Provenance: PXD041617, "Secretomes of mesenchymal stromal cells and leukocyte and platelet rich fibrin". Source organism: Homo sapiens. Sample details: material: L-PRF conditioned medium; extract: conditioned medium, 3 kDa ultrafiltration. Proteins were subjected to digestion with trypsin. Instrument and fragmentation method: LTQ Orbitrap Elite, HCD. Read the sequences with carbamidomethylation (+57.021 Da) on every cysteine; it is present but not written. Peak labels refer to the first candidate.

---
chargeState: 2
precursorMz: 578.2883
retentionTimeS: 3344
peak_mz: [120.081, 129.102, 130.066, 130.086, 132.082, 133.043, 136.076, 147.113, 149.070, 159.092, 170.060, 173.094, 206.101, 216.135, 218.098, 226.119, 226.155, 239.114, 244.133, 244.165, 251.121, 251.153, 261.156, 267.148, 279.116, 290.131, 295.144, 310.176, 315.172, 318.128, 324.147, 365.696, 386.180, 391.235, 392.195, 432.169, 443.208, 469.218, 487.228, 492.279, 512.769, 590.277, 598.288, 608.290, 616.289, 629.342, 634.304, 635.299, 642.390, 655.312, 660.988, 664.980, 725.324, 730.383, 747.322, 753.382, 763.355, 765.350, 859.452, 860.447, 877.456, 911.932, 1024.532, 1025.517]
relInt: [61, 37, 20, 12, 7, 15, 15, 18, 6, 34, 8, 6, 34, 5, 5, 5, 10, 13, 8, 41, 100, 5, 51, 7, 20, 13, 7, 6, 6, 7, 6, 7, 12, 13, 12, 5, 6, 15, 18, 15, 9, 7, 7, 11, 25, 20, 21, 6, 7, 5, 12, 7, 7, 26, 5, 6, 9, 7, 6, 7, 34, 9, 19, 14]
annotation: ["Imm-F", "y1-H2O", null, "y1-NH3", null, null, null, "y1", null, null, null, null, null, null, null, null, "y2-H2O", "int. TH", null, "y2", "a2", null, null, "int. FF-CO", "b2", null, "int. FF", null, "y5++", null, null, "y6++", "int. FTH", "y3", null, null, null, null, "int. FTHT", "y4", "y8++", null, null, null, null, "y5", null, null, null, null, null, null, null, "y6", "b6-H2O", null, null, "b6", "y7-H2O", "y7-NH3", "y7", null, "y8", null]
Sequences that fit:
  MFFTHTFPK (0.99)
Modifications: none | Calculated monoisotopic mass: 1154.5583 Da | Mass error: +3.3 ppm | Matched intensity: 54% | Protein: Histidine-rich glycoprotein (HRG, P04196) | Location: 517-525 | Organism: Homo sapiens | Neutral mass: 1154.562 Da | Peptide ends: one end was not made by the enzyme | Order not fixed by the main ion series: none